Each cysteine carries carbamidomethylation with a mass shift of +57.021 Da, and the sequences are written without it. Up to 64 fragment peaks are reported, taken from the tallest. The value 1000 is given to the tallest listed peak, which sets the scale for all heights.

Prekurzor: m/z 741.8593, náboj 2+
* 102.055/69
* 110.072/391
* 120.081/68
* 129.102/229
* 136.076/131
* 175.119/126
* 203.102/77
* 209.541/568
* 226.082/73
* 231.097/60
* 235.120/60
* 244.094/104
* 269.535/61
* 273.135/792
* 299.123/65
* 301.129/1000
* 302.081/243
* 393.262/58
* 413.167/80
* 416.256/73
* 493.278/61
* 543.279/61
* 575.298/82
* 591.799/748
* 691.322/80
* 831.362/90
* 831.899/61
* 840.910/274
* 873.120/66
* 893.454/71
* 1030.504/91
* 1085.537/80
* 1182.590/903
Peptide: HYPPALNDDVWR (good)
Modified residues: none | Elemental formula: C68H95N19O19 | Calculated monoisotopic mass: 1481.7052 Da | Bond coverage: 4 of 11 | Measured neutral mass: 1481.704 Da | Residues the ladder does not order: H1-Y2, P4-D8, D9-W11
Fragment annotation:
m/z 301.13: b2
m/z 1182.59: y10
m/z 273.14: a2
m/z 591.80: y10^2
m/z 110.07: immonium H
m/z 136.08: immonium Y
m/z 175.12: y1
m/z 575.30: y4
m/z 1085.54: y9
m/z 493.28: int. PPALN

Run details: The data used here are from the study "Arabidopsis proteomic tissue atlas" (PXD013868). The specimen is from Arabidopsis thaliana. Recorded for this sample: strain: Columbia-0; genotype: wild type. The proteins had been digested by trypsin. The fragmentation method was HCD, and the measurements were made on Q Exactive HF.